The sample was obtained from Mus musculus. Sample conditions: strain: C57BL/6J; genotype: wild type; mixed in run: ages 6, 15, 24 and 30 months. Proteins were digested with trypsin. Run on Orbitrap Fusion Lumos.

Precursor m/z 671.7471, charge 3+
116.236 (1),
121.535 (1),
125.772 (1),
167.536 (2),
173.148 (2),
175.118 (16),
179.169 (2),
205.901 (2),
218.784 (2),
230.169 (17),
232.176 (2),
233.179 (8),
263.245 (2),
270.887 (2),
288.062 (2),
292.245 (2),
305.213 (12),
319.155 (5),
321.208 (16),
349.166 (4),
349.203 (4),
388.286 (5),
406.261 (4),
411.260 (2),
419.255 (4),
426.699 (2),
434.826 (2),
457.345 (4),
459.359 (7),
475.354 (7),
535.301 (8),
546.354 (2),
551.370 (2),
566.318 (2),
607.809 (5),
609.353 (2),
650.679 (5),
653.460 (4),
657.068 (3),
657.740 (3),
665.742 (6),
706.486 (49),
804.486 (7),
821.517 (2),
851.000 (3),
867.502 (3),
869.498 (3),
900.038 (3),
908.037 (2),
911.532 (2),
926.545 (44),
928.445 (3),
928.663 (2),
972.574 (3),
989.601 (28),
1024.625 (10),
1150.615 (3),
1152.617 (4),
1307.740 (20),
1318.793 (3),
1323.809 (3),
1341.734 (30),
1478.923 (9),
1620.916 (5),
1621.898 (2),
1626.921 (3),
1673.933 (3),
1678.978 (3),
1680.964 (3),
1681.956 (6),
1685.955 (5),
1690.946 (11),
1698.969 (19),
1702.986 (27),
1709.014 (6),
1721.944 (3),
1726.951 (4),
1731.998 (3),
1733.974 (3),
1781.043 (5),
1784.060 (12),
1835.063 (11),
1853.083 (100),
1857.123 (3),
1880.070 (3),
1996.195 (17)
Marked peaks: 175.118 is y1 +R, 706.486 is y3 +VK(tmtpro), 821.517 is y4 +D, 411.260 is y4++, 989.601 is y6 +PA, 1478.923 is y8 +GK(tmtpro), 804.486 is y9++ +E, 406.261 is b1 +(tmtpro)-T, 535.301 is b2 +E, 1024.625 is b4 +GK(tmtpro), 1307.740 is b7 +PAD, 972.574 is y6-NH3, 665.742 is prec-H2O+++, 305.213 is tag ion
Assignment: (tmtpro)-TEGK(tmtpro)PADVK(tmtpro)R
Confidence: secure
Molecular formula: C70[13C]21H156N18[15N]6O25 | Calculated monoisotopic mass: 2012.2200 Da | Matched intensity: 26% | Bond coverage: 6 of 9 | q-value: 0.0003 | Protein: Microtubule-associated protein 4 (Map4, P27546) | Location: 812-821 | Organism: Mus musculus | Precursor neutral mass: 2012.219 Da | Order taken from the database: G3-K4, P5-A6, V8-K9